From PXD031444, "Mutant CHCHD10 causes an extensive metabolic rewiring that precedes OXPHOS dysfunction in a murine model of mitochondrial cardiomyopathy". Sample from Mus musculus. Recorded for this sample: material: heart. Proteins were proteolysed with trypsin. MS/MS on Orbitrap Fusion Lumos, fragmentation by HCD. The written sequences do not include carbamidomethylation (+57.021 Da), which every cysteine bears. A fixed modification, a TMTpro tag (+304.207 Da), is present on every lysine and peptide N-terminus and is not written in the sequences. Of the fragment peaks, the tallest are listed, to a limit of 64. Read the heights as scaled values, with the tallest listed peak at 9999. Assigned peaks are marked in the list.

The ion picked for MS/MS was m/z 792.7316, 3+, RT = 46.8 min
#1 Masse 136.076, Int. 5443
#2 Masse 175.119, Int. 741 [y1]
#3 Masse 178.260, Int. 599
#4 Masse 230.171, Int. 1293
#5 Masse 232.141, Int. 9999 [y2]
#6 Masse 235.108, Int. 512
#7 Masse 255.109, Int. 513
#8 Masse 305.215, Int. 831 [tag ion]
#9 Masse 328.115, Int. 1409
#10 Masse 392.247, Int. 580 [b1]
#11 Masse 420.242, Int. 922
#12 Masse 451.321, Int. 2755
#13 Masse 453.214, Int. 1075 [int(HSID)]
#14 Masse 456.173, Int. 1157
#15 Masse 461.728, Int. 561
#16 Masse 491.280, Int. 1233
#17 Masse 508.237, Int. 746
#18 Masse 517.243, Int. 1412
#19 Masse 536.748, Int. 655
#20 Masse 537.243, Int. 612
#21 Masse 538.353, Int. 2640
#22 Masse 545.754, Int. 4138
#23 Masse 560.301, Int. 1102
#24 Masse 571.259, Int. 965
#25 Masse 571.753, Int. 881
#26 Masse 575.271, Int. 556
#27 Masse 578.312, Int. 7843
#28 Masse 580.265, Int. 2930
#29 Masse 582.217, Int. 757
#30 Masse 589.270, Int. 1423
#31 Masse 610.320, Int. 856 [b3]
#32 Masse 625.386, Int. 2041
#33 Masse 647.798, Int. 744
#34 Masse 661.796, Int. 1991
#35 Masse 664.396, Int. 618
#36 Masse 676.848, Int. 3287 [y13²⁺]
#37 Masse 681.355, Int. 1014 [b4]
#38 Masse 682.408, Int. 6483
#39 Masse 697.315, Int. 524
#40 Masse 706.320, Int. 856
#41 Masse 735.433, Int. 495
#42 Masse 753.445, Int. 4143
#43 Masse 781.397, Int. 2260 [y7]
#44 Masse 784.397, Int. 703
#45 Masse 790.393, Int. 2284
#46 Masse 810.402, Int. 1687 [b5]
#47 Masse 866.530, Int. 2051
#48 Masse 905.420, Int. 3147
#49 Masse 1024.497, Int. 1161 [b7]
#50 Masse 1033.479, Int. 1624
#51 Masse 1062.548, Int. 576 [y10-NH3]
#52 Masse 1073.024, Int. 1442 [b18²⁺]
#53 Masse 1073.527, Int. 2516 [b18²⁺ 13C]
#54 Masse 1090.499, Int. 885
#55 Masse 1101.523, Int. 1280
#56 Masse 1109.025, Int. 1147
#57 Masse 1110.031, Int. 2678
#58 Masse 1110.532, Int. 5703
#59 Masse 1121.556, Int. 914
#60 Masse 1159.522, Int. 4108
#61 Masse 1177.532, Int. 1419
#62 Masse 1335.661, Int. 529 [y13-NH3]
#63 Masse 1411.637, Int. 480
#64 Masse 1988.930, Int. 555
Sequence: SSMAEVDAAMAARPHSIDGR - very likely
Modifications: only the fixed ones
Monoisotopic mass: 2375.1647 Da
Error: +3.5 ppm
Share of listed intensity explained: 24%
Cleavages seen: 8 of 19
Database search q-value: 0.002
Precursor neutral mass: 2375.173 Da